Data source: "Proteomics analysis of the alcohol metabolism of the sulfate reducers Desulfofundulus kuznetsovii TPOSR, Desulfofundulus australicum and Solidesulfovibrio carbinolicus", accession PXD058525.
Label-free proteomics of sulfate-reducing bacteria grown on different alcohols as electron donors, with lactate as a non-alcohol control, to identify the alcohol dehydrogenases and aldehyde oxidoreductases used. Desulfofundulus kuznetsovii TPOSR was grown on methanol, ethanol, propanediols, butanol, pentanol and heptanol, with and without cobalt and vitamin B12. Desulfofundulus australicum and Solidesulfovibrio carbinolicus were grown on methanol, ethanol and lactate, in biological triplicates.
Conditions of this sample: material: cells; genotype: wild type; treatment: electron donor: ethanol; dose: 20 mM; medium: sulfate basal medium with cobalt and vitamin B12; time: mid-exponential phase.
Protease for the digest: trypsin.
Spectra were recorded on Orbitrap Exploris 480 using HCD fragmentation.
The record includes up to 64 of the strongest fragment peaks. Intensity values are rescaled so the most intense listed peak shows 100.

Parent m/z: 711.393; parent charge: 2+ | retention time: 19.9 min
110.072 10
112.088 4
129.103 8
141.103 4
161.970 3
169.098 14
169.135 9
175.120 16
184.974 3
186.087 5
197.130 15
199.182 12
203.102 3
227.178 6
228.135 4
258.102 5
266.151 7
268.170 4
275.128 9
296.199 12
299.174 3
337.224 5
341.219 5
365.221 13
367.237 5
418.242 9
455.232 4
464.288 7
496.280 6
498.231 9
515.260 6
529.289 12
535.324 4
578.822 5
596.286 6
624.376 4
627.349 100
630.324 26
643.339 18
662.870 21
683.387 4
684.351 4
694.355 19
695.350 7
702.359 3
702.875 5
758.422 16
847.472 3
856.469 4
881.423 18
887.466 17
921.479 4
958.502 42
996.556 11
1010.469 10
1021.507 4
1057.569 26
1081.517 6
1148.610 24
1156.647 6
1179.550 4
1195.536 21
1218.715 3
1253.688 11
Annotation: R-NH3 immonium = 112.088, a2 = 141.103, b2 = 169.098, int. PV-CO = 169.135, y1 = 175.120, int. PV = 197.130, b3 = 266.151, int. PVV = 296.199, a4 = 337.224, b4 = 365.221, int. APVV = 367.237, y4 = 418.242, b5 = 464.288, int. PVVAE = 496.280, y5-H2O = 515.260, y10^2 = 529.289, b6 = 535.324, y11^2 = 578.822, int. PVVAEK = 624.376, y12^2 = 627.349, y6 = 630.324, y13^2 = 662.870, prec-NH3^2 = 702.875, y7 = 758.422, y8 = 887.466, y9 = 958.502, y10 = 1057.569, y11 = 1156.647, y12 = 1253.688
Best candidate: PAPVVAEKPDATAR
Match confidence: 99%
Not ruled out: none in contention
Modifications: none; Elemental formula: C62H104N18O20; Calculated monoisotopic mass: 1420.7674 Da; Source protein: Peptidoglycan-binding protein (C3Y92_01595, A0A4P6HG23); Observed mass: 1420.771 Da